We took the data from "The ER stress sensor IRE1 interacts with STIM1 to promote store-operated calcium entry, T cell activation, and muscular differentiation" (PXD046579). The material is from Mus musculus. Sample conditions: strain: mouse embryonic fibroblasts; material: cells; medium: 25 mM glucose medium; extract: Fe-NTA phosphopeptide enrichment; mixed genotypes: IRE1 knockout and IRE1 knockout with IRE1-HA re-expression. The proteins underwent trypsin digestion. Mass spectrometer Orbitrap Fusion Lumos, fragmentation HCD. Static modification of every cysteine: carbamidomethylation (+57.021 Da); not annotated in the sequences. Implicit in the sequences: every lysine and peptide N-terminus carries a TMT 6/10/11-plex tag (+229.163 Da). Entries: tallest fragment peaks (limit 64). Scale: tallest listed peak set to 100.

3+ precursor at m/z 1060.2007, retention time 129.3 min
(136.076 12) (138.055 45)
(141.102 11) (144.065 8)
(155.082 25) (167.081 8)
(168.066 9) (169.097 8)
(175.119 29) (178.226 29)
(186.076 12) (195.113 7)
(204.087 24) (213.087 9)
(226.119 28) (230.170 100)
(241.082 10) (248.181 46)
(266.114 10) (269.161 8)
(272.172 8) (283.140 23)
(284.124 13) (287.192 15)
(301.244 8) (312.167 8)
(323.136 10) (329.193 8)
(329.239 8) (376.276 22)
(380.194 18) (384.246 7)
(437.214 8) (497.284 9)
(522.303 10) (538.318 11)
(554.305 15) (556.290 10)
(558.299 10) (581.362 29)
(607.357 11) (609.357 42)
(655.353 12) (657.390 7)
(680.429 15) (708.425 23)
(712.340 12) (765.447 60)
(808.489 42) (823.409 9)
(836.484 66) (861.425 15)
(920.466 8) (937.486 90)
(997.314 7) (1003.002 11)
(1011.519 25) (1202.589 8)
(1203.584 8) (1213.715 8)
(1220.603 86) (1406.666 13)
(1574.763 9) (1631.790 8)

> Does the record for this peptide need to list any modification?
No.

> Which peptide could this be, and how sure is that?
GPPGAVGAPGPQGFQGPAGEPGEPGQTGPAGPR
Chance of being right: 0.99

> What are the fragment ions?
intact tag: 230.17
y10: 937.49
y13: 1220.60
b8: 836.48
b7: 765.45
a8: 808.49
b5: 609.36
y1: 175.12
a5: 581.36
internal PQ: 226.12
internal PG: 155.08
b6: 708.43
internal GPQ: 283.14
internal PGPQ: 380.19
y6: 554.31
a6: 680.43
b1: 287.19
internal GEP: 284.12
y15: 1406.67
y7: 655.35
internal AP-CO: 141.10
b4: 538.32
internal GEP-H2O: 266.11
y5: 497.28
y9-NH3: 823.41
y17: 1574.76
y3-NH3: 312.17
y18: 1631.79
internal PGPQG: 437.21
y3: 329.19
y13-NH3: 1203.58
y2: 272.17
internal AP: 169.10
y13-H2O: 1202.59
y10-NH3: 920.47
b2: 384.25
internal PP: 195.11

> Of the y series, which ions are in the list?
y1, y2, y3, y5, y6, y7, y10, y13, y15, y17 and y18.

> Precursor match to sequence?
The error is +0.3 ppm relative to the theoretical m/z of 1060.2004.